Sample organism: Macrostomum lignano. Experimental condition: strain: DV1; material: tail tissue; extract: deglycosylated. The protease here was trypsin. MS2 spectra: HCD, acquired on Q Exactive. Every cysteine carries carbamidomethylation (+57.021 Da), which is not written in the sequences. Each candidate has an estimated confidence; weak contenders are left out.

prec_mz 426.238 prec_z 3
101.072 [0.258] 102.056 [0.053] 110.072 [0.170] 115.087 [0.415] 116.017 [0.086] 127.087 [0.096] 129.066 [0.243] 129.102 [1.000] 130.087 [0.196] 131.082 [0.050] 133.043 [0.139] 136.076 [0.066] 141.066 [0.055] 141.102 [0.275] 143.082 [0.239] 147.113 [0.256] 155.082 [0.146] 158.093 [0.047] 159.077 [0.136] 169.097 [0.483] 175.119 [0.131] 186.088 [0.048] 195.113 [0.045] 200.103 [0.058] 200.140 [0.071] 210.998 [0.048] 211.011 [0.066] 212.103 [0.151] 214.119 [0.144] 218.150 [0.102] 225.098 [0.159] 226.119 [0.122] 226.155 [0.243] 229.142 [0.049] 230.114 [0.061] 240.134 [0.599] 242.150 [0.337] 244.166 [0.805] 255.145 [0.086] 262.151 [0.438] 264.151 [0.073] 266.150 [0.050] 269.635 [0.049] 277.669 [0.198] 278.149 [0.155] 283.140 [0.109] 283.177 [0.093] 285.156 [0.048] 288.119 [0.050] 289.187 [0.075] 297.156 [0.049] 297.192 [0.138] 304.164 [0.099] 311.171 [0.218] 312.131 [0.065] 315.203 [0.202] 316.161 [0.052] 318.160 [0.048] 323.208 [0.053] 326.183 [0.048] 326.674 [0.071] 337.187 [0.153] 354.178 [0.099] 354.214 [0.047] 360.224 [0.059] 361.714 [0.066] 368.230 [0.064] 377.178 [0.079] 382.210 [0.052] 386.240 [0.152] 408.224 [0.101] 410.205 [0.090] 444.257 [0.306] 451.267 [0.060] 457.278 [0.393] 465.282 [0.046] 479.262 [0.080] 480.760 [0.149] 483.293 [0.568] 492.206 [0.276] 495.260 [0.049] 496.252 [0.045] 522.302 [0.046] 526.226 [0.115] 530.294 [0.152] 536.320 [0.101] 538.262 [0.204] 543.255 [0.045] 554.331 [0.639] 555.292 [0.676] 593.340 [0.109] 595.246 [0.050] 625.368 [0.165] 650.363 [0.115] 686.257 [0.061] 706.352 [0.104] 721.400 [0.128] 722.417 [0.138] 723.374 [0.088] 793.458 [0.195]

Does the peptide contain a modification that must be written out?
No modifications to list.

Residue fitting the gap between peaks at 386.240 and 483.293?
For a gap of 97.053, the match is proline (P), with residue mass 97.053.

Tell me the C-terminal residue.
K, lysine.

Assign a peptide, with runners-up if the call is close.
#1 KPSNQPAAPAAPK, secure

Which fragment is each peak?
m/z 101.072: imm(Q)
m/z 129.102: y1-18
m/z 130.087: y1-17
m/z 147.113: y1
m/z 214.119: b4^2
m/z 226.155: b2
m/z 240.134: int. PAA
m/z 242.150: y5^2
m/z 244.166: y2
m/z 269.635: b5-17^2
m/z 277.669: y6^2
m/z 278.149: b5^2
m/z 297.156: int. QPA
m/z 297.192: y3-18
m/z 311.171: int. AAPA
m/z 315.203: y3
m/z 318.160: b6-17^2
m/z 326.674: b6^2
m/z 337.187: int. PAAP
m/z 361.714: y8^2
m/z 368.230: y4-18
m/z 386.240: y4
m/z 408.224: int. PAAPA
m/z 410.205: b4-17
m/z 479.262: int. PAAPAA
m/z 483.293: y5
m/z 538.262: b5-17
m/z 554.331: y6
m/z 555.292: b5
m/z 625.368: y7
m/z 706.352: b7-17
m/z 722.417: y8
m/z 723.374: b7

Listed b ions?
b2, b4, b5, b6 and b7.

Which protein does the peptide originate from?
RRM domain-containing protein (BOX15_Mlig002753g1, A0A267FF41), residues 750 to 762; number of other genes with the same peptide: 4.

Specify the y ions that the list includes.
y1, y2, y3, y4, y5, y6, y7 and y8.